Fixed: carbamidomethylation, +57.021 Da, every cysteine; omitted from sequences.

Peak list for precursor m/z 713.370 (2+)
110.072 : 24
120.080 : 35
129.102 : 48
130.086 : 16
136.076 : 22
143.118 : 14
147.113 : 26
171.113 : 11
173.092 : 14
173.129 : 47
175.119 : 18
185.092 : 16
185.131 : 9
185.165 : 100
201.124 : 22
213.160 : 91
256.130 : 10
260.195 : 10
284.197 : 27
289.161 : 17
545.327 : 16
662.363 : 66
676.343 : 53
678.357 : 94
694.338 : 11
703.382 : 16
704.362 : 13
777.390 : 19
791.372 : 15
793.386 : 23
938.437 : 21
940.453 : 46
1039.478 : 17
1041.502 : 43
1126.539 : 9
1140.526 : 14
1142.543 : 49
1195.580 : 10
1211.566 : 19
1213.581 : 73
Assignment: VLATTFDP[+15.9949]YLGGR - 70%
Measured neutral mass: 1424.725 Da
Identified fragments: 175.119 = y1, 289.161 = y3, 678.357 = y6, 793.386 = y7, 940.453 = y8, 1041.502 = y9, 1142.543 = y10, 1213.581 = y11, 213.160 = b2, 284.197 = b3, 1195.580 = y11-H2O, 185.165 = a2, 704.362 = precursor-H2O^2, 143.118 = int. LG-CO, 171.113 = int. LG, 173.092 = int. AT, 120.080 = Imm-F, 136.076 = Imm-Y

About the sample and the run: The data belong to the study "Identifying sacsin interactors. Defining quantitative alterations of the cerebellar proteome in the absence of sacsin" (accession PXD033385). Organisms in this study: Homo sapiens and Mus musculus. Sample details: strain: C57BL/6; material: cerebellum; genotype: wild type; extract: whole tissue lysate (8 M urea); method: Orbitrap Exploris 480. Proteolysis was carried out with trypsin. Ions fragmented via HCD.